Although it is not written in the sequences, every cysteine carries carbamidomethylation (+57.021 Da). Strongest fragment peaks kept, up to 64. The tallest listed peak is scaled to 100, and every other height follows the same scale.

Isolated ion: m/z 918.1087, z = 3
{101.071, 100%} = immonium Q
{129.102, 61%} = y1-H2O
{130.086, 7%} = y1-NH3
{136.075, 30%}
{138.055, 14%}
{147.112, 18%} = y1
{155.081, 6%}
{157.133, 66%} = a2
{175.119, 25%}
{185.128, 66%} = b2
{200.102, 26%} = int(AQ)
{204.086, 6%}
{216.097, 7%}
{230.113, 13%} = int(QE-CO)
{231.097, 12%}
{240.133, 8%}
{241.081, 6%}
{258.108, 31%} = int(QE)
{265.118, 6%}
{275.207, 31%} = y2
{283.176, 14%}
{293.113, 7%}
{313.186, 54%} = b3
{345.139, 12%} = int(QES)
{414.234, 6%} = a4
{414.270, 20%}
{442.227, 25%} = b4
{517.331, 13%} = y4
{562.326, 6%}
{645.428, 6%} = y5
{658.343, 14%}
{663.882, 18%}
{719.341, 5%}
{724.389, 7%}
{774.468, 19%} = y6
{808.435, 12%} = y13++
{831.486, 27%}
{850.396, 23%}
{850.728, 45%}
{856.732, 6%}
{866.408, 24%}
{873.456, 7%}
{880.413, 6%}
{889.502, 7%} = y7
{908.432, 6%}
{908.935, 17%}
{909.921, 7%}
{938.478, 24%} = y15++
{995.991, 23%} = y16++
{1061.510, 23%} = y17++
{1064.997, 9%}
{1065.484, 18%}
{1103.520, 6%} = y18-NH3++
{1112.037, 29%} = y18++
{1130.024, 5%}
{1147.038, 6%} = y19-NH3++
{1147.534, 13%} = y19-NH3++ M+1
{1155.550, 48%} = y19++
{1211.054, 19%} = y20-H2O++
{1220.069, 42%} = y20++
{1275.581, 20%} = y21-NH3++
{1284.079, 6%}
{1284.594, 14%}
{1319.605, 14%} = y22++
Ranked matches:
  LAQESTMDMENDKQQLDEKLEKK at M+1 (0.90)
Chemical formula: C113H191N31O44S2; Calculated monoisotopic mass: 2750.3103 Da; Protein's organism: Homo sapiens; Residues the ladder does not order: M9-E10, N11-L16, L20-E21

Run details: organism=Homo sapiens. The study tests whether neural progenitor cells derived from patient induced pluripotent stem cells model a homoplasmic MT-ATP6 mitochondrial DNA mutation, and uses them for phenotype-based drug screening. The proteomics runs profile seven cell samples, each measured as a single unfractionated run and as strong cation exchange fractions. Recorded for this sample: method: strong cation exchange fractionation; extract: strong cation exchange peptide fraction; fraction: SCX fraction 4. The protein sample was treated with trypsin for digestion. Spectra were acquired by HCD fragmentation.